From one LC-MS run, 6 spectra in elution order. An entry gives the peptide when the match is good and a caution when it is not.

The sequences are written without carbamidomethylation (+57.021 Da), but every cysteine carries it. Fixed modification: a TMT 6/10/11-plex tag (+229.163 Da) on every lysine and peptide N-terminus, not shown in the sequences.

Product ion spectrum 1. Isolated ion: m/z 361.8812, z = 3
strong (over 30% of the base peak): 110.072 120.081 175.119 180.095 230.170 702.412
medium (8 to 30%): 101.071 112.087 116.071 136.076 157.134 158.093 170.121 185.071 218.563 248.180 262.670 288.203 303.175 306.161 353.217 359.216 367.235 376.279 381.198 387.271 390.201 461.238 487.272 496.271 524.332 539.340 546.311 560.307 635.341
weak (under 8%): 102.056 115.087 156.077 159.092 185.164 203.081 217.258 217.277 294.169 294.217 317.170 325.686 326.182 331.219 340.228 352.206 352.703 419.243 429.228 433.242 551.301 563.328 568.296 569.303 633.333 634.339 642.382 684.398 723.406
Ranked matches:
- CAVHVIR: 99%
From protein: AP-1 complex subunit gamma (Ap1g1, A0A8I5Y697)
Protein positions: 188-194
Neutral mass: 1082.622 Da
Specificity: one end was not made by the enzyme
Annotated peaks: {"y1": 175.119, "y2": 288.203, "y3": 387.271, "y4": 524.332, "y4^2": 262.670, "b1": 390.201, "b2": 461.238, "b3": 560.307, "y1-NH3": 158.093, "a2": 433.242, "imm H": 110.072, "imm R-NH3": 112.087, "cleaved tag": 230.170}

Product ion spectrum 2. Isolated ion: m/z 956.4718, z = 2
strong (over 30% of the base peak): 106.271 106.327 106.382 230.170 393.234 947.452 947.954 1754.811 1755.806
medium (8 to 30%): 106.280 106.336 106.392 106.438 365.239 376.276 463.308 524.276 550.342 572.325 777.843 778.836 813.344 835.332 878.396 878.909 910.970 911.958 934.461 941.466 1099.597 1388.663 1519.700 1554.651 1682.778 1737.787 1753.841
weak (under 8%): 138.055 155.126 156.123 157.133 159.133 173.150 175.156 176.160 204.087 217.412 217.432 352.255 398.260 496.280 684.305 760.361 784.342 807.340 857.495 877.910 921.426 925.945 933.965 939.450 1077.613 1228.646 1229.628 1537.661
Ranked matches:
- YMCENQATISSK and a sodium ion in place of a proton (+21.982 Da), position not fixed by the fragments: 90%
From protein: Albumin (Alb, P02770)
Protein positions: 287-298
Neutral mass: 1910.929 Da
Annotated peaks: {"y1": 376.276, "y2": 463.308, "y3": 550.342, "y8": 1077.613, "y9": 1228.646, "y10": 1388.663, "y11": 1519.700, "y11^2": 760.361, "b1": 393.234, "b2": 524.276, "b3": 684.305, "b4": 835.332, "a1": 365.239, "a2": 496.280, "a4": 807.340, "parent-NH3^2": 947.954, "cleaved tag": 230.170}

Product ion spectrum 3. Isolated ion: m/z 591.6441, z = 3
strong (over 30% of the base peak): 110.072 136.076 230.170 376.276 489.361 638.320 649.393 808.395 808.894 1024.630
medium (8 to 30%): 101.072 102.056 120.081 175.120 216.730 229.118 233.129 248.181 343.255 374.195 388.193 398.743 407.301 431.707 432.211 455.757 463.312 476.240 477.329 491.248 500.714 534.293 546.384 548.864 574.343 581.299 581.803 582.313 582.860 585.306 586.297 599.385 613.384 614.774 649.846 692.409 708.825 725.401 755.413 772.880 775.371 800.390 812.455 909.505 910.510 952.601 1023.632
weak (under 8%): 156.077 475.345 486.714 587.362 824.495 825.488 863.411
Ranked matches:
- CTFHSPYCLK as its M+2 isotope: 99%
Neutral mass: 1771.910 Da (M+2 peak)
Annotated peaks: {"y1": 376.276, "y2": 489.361, "y3": 649.393, "y4": 812.455, "y5": 909.505, "b2": 491.248, "b3": 638.320, "b4": 775.371, "b4^2": 388.193, "b5^2": 431.707, "parent-NH3^3": 585.306, "imm H": 110.072, "imm F": 120.081, "imm Y": 136.076, "cleaved tag": 230.170, "b5^2 M+1": 432.211, "y5 M+1": 910.510}

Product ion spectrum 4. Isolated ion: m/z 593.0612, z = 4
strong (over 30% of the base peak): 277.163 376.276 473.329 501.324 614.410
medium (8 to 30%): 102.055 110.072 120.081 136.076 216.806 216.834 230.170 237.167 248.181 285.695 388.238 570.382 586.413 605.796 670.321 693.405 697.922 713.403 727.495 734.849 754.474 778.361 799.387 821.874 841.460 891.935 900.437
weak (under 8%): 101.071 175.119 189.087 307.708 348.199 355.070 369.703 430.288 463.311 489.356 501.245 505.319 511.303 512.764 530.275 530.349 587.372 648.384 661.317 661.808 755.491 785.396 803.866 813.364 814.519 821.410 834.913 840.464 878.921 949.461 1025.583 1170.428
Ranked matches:
- GTILISSEEGETEANNPK, carrying a sodium ion in place of a proton (+21.982 Da) at an undetermined site: 90%
From protein: SUMO-activating enzyme subunit 2 (Uba2, B1WC32)
Protein positions: 486-503
Neutral mass: 2368.216 Da
Annotated peaks: {"y1": 376.276, "y2": 473.329, "y2^2": 237.167, "y3": 587.372, "y7^2": 512.764, "y9^2": 605.796, "y10^2": 670.321, "y11^2": 734.849, "y12^2": 778.361, "y13^2": 821.874, "b2": 388.238, "b3": 501.324, "b4": 614.410, "b5": 727.495, "b6": 814.519, "y10-H2O^2": 661.317, "y10-NH3^2": 661.808, "y13-NH3^2": 813.364, "a4": 586.413, "imm E": 102.055, "cleaved tag": 230.170}

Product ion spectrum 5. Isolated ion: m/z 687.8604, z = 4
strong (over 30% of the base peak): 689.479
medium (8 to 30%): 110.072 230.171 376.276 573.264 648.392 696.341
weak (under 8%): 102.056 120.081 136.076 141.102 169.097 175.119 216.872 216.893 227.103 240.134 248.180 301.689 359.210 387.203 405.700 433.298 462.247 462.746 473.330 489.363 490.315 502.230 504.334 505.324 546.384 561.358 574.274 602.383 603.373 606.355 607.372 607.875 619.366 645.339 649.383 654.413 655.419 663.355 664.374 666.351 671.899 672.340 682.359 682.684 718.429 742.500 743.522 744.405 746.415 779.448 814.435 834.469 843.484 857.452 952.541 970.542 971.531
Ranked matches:
- AAGDTVVIENNDISPEM(ox)GSPEK as its M+1 isotope: 30%
- other: 70%
Neutral mass: 2747.412 Da (M+1 peak)
Annotated peaks: {"y1": 376.276, "y2": 505.324, "y3": 602.383, "y3^2": 301.689, "y5": 746.415, "b5": 645.339, "b6": 744.405, "b7": 843.484, "imm E": 102.056, "cleaved tag": 230.171}

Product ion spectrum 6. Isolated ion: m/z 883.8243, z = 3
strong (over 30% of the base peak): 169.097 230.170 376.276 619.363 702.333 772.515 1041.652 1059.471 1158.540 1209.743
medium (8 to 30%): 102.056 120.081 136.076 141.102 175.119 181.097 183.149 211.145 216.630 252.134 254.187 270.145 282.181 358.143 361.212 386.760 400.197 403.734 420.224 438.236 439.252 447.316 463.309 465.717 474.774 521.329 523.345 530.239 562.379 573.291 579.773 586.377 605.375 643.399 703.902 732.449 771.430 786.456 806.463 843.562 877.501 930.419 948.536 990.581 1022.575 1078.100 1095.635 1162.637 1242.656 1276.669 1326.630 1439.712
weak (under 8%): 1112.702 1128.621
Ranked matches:
- MPDEPMEVPALPAPTAPIVSK as its M+1 isotope: 99%
From protein: Brd3 protein (Brd3, A0A0G2K5C4)
Protein positions: 415-435
Neutral mass: 2648.451 Da (M+1 peak)
Annotated peaks: {"y1": 376.276, "y2": 463.309, "y3": 562.379, "y5": 772.515, "y5^2": 386.760, "y8": 1041.652, "y8^2": 521.329, "y10": 1209.743, "y10^2": 605.375, "b1": 361.212, "b3": 573.291, "b4": 702.333, "b6": 930.419, "b7": 1059.471, "b8": 1158.540, "b10": 1326.630, "b11": 1439.712, "int(PA-CO)": 141.102, "int(PA)": 169.097, "int(LP-CO)": 183.149, "int(LP)": 211.145, "int(APT-H2O)": 252.134, "int(APT)": 270.145, "int(PAL)": 282.181, "int(EPM)": 358.143, "int(PAPTA)": 438.236, "imm E": 102.056, "cleaved tag": 230.170}

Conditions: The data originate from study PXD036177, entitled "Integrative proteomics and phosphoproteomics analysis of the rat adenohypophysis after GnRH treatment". Sample from Rattus norvegicus. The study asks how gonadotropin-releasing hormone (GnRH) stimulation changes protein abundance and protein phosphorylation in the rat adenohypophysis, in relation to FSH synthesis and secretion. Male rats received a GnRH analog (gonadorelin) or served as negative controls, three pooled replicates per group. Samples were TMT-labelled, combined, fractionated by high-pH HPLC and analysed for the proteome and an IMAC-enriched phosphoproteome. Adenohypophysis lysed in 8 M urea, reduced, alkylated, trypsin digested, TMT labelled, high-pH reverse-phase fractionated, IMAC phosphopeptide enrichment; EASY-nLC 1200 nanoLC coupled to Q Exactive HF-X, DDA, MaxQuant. Experimental condition: material: adenohypophysis; multiplexed conditions: negative control and GnRH (gonadorelin) treated. Proteins were digested with trypsin. The data were collected using HCD fragmentation.